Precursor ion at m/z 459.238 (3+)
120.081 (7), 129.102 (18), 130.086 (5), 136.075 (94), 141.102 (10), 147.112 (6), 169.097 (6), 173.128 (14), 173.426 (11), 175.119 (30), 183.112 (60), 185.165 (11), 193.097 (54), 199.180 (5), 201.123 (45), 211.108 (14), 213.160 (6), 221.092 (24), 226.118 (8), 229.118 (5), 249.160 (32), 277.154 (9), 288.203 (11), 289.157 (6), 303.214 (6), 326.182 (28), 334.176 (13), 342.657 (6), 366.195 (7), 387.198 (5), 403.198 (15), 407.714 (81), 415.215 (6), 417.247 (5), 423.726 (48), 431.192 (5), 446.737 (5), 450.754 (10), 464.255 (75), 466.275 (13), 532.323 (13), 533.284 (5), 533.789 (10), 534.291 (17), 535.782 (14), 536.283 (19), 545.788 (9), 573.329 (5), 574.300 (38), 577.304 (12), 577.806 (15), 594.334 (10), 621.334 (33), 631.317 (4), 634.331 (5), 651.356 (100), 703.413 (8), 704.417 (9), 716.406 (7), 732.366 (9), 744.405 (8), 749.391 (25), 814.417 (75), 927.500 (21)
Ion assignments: 175.119: y1, 303.214: y2, 466.275: y3, 594.334: y4, 651.356: y5, 326.182: y5^2, 814.417: y6, 407.714: y6^2, 927.500: y7, 464.255: y7^2, 545.788: y8^2, 574.300: y9^2, 229.118: b2, 577.304: y4-NH3, 289.157: y4-NH3^2, 634.331: y5-NH3, 211.108: b2-H2O, 431.192: b4-H2O, 201.123: a2, 193.097: int GY-CO, 221.092: int GY, 249.160: int YL-CO, 277.154: int YL, 334.176: int GYL, 136.075: imm Y
Suggested sequence: EVGYLYGQYKR, 99%
PTMs: none | Elemental formula: C64H94N16O18 | Share of listed intensity explained: 62% | Cleavages seen: 9 of 10 | From protein: Glutamate dehydrogenase (CLOSTASPAR_00321, C0CTM3) | Residues: 173-183 | Species: [Clostridium] asparagiforme | Measured neutral mass: 1374.692 Da | Order not shown by the fragments: E1-V2

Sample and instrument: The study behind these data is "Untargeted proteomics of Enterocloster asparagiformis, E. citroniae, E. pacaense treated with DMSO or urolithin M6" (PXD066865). Conditions of this sample: material: cell lysate; treatment: vehicle (DMSO); time: 4 h. Protease for the digest: trypsin. The instrument in this experiment was Orbitrap Fusion.